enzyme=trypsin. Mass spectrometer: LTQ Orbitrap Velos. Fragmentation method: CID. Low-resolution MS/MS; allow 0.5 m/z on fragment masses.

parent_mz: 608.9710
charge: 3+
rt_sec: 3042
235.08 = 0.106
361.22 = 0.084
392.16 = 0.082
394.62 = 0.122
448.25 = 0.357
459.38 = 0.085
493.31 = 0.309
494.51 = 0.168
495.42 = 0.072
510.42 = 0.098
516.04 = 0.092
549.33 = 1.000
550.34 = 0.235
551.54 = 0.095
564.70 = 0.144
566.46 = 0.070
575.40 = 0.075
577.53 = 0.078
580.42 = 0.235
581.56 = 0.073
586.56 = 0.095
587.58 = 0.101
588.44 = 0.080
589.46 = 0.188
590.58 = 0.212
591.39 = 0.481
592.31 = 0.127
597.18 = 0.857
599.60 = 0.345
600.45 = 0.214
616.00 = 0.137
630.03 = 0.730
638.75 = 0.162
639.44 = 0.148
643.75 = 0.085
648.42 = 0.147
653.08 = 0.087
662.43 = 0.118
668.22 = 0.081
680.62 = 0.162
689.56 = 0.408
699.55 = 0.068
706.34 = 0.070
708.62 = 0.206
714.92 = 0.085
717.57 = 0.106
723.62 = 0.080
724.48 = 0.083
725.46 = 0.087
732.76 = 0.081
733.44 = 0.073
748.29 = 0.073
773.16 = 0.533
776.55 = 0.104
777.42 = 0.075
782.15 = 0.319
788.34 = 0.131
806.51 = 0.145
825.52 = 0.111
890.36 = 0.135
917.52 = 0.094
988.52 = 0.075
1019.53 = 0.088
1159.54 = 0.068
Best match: DFEEGKAIEGTVTSSVR
Certainty: 99%
Mods: none
Chemical formula: C77H125N21O30
Monoisotopic mass: 1823.8901 Da
Precursor error: +0.6 ppm
Bonds covered: 11 of 16
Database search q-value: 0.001
Measured neutral mass: 1823.891 Da
Order not shown by the fragments: D1-F2, G5-K6, A7-I8, G10-T11, V16-R17
Peak identities: 235.08: a2 | 361.22: y3 | 392.16: b3 | 448.25: y4 | 459.38: y9-18^2 | 510.42: b9^2 | 549.33: y5 | 550.34: y5 13C | 580.42: b11-18^2 | 589.46: b11^2 | 630.03: b12-18^2 | 638.75: b12^2 | 648.42: y6 | 653.08: y13^2 | 689.56: b13^2 | 706.34: b6 | 717.57: y14^2 | 732.76: b14^2 | 773.16: y15-18^2 | 776.55: b15^2 | 782.15: y15^2 | 806.51: y8 | 890.36: b8 | 917.52: y9-18 | 1019.53: b9 | 1159.54: b11-18